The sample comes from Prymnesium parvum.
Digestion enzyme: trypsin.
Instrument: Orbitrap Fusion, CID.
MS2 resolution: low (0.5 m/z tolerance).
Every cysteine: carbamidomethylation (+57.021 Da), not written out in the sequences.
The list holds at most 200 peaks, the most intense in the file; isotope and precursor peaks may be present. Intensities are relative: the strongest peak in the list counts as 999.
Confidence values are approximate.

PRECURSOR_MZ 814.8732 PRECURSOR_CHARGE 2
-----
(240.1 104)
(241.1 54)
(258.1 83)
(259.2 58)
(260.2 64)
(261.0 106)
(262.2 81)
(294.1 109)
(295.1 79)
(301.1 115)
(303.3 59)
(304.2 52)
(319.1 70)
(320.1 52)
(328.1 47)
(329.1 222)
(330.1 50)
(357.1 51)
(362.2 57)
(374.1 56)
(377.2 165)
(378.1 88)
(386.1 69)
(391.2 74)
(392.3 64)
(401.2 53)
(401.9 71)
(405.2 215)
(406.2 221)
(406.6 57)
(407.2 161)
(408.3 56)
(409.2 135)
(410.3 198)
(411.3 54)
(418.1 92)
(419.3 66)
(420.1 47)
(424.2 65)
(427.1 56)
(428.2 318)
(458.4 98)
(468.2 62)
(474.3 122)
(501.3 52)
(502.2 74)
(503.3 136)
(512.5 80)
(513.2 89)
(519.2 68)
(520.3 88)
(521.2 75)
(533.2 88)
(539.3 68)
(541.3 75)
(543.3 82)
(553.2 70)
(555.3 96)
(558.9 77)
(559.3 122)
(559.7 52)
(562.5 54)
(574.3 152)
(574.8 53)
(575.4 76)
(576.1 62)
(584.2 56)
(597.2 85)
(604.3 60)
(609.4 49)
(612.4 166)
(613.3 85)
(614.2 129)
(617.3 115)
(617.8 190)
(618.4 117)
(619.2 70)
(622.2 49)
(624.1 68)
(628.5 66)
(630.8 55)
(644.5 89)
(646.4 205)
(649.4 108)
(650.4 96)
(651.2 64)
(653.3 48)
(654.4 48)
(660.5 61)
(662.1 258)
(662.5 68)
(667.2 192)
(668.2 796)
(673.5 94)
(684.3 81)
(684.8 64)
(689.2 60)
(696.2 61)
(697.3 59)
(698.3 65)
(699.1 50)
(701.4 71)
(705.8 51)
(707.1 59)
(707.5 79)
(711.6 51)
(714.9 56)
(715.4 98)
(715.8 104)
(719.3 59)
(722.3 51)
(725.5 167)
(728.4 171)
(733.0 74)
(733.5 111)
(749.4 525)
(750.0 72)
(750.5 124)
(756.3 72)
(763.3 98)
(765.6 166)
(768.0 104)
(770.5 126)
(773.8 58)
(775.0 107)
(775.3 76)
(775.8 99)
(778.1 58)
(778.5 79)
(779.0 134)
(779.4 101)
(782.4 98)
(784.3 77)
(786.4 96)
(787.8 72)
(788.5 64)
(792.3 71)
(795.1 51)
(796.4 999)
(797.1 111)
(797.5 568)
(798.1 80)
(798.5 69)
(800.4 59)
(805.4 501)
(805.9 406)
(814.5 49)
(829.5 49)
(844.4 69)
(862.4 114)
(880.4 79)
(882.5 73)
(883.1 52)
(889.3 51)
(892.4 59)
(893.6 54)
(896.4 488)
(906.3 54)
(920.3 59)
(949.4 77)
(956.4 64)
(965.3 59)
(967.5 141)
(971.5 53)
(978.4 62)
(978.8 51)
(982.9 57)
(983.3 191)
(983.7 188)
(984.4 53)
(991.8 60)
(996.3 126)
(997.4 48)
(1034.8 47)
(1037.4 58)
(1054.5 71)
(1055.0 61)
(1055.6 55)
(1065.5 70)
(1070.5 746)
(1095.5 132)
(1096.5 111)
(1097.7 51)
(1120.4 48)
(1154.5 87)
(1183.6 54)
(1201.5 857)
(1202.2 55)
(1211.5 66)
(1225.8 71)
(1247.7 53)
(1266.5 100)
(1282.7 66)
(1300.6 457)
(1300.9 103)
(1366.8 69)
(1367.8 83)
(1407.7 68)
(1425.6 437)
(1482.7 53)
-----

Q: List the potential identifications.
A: SGAIVMSSFSDEDVGK, strong, 95%

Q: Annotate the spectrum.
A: y3 +VGK = 303.3 | y4 +D = 418.1 | y7 +SDE = 749.4 | y8 +F = 896.4 | y9 +S = 983.3 | y10 +S = 1070.5 | y11 +M = 1201.5 | y12 +V = 1300.6 | b4 = 329.1 | b5 +V = 428.2 | b6 +M = 559.3 | b7 +S = 646.4 | b8 +S = 733.5 | b9 +F = 880.4 | b10 +S = 967.5 | b12 +DE = 1211.5 | b14 +DV = 1425.6 | b15 +G = 1482.7 | b5-H2O = 410.3 | b6-H2O = 541.3 | b8-H2O = 715.4 | b9-H2O = 862.4 | b14-H2O = 1407.7 | a4 = 301.1 | a7 = 618.4 | prec-H2O 2+ = 805.4 | b5-H2O isotope = 411.3